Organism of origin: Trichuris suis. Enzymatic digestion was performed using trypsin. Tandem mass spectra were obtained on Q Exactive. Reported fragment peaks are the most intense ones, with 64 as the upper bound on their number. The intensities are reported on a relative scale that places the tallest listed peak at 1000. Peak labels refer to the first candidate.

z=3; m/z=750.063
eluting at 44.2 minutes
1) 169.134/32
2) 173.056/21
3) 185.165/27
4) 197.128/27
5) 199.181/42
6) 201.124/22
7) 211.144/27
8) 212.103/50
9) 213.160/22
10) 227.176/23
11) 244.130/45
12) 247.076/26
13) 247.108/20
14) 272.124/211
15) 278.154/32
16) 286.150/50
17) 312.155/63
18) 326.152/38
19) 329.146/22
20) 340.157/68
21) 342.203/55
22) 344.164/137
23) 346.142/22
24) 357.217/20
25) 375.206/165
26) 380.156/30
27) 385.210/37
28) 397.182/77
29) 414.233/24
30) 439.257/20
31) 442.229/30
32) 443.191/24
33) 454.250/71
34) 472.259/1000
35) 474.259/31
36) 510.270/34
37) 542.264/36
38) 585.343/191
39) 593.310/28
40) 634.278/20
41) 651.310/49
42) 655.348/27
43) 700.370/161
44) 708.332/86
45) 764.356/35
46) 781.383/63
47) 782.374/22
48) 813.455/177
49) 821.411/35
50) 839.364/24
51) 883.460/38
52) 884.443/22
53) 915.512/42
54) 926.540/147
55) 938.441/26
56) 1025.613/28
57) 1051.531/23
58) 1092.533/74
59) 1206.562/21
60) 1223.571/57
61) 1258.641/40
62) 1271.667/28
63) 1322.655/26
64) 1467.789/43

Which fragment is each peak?
278.154 (y2), 375.206 (y3), 472.259 (y4), 585.343 (y5), 700.370 (y6), 813.455 (y7), 926.540 (y8), 1025.613 (y9), 1271.667 (y11), 1467.789 (y13), 173.056 (b2), 272.124 (b3), 385.210 (b4), 442.229 (b5), 781.383 (b8), 1092.533 (b11), 1223.571 (b12), 1322.655 (b13), 454.250 (y4-H2O), 764.356 (b8-NH3), 244.130 (a3), 414.233 (a5), 169.134 (PV-CO internal), 185.165 (VL-CO internal), 197.128 (PV internal), 199.181 (LL-CO internal), 211.144 (IP internal), 212.103 (PN internal), 213.160 (VL internal), 227.176 (LL internal), 247.076 (DM internal), 312.155 (PVD internal), 326.152 (PPM internal), 342.203 (LLD internal), 346.142 (VDM internal), 397.182 (GPNQ internal), 439.257 (LDIP internal), 542.264 (PVDMV internal), 651.310 (PNQPVD internal), 655.348 (PVDMVL internal)

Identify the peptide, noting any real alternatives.
GDVLGPNQPVDMVLLDIPPMK
Match probability: 0.99
Competing matches: n/a